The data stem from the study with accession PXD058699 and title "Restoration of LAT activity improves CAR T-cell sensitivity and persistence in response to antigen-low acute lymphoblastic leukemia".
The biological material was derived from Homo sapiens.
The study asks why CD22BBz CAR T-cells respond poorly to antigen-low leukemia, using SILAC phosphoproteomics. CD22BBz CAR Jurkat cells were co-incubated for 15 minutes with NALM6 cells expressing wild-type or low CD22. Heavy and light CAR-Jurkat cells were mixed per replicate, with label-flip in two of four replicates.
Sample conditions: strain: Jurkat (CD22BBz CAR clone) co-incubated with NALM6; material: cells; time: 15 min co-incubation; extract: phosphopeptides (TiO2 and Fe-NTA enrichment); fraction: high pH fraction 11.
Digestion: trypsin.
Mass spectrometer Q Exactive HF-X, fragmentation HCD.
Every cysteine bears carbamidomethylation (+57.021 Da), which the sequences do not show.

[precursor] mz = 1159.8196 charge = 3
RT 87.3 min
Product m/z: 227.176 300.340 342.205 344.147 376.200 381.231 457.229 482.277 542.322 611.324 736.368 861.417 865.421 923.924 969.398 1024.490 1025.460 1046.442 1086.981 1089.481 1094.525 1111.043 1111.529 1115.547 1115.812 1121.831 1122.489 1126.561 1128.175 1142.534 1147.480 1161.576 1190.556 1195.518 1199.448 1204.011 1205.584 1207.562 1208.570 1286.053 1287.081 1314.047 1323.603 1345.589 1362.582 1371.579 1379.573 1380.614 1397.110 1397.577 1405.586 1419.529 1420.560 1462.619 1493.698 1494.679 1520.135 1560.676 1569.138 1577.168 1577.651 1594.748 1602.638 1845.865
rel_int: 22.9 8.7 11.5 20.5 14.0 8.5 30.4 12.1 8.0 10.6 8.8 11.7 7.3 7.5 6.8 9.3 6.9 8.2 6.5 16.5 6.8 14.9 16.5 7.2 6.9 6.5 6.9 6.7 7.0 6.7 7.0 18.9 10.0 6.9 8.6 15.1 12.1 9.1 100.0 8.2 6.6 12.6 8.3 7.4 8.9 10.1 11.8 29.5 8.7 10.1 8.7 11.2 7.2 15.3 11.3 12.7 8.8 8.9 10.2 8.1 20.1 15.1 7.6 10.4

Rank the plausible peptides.
#1 LLDDIS(ph)NGYDDSEDGGHTLGDPSYSYETTEK(+4) - 95%

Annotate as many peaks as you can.
227.176 -> b2, 342.205 -> b3, 344.147 -> internal-LDD, 381.231 -> y3, 457.229 -> b4, 482.277 -> y4, 611.324 -> y5, 861.417 -> y7, 1024.490 -> y8, 1111.529 -> y9, 1190.556 -> y10-H2O, 1195.518 -> y22-NH3++, 1204.011 -> y22++, 1208.570 -> y10, 1314.047 -> y24++, 1323.603 -> y11, 1362.582 -> y12-H2O, 1380.614 -> y12, 1405.586 -> y26-H3PO4++, 1493.698 -> y13, 1577.168 -> y29-H3PO4++, 1594.748 -> y14, 1845.865 -> y17

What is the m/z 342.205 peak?
Assignment for m/z 342.205: b3, i.e. the first 3 residues (LLD), charge 1+.

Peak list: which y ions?
y3, y4, y5, y7, y8, y9, y10, y11, y12, y13, y14, y17, y22 and y24.